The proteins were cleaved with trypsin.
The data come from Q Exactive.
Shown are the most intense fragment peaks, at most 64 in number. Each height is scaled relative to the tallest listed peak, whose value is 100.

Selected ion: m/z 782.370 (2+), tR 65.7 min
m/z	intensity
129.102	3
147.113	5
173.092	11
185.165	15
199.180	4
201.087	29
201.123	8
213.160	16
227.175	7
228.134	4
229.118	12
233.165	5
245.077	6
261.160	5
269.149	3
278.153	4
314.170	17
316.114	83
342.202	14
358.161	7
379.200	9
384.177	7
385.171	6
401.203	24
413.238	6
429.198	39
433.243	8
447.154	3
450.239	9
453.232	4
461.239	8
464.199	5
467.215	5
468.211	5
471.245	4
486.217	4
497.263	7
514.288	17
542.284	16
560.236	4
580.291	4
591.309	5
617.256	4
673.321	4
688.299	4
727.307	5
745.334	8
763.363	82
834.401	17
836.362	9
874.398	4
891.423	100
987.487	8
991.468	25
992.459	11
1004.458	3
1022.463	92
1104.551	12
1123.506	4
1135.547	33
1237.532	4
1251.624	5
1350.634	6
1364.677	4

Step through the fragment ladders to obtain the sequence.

At charge 2+, a precursor m/z of 782.370 gives a neutral mass of 1562.725 Da.

From a start of water plus a proton (19.018), the y ions read from the C-terminal end:
y1 147.113: +128.095 = K
y2 278.153: +131.040 = M
y3 379.200: +101.047 = T
y4 450.239: +71.039 = A
y? 763.363: +313.124 = a gap (residues unknown)
y? 834.401: +71.038 = A
y? 891.423: +57.022 = G
y? 1022.463: +131.040 = M
y? 1135.547: +113.084 = L/I
Intact peptide (MH+) less the final y ion: 428.19 = a gap (residues unknown)

Stepping through the b ions from the N-terminus, beginning from a proton (1.007):
b2 201.087: +200.080 = perhaps A + E (order unknown)
b3 316.114: +115.027 = D
b4 429.198: +113.084 = L/I
b5 542.284: +113.086 = L/I
b6 673.321: +131.037 = M

These singly charged ions give only part of the sequence: (200.080 Da)DLLMGA(313.124 Da)ATMK. L = Leu or Ile.

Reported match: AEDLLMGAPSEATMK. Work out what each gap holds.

200.080: AE, 200.080 by calculation
313.124: PSE, 313.127 by calculation
Total: 1562.732 Da calculated, 1562.725 Da from the precursor.

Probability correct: 99%
Interpreted peaks:
y9 891.423
y10 1022.463
b3 316.114
y7 763.363
b4 429.198
y11 1135.547
b2 201.087
a4 401.203
a5 514.288
y8 834.401
b5 542.284
int DLL 342.202
int DL 229.118
a2 173.092
y4 450.239
y3 379.200
int DL-28 201.123
int EDL 358.161
int LL 227.175
int APSE 385.171
int ED 245.077
y1 147.113
b6 673.321
int PSEAT 486.217
int EDLL 471.245
int PSEATM 617.256
y9-17 874.398
y2 278.153
int LL-28 199.180
y10-18 1004.458
y1-18 129.102
Looks chimeric with: AELFIVEGDSAGGTAK (2+, m/z 782.89): b3 314.170, y5 433.243, b4 461.239, y7 591.309, y11 991.468, y12 1104.551, y13 1251.624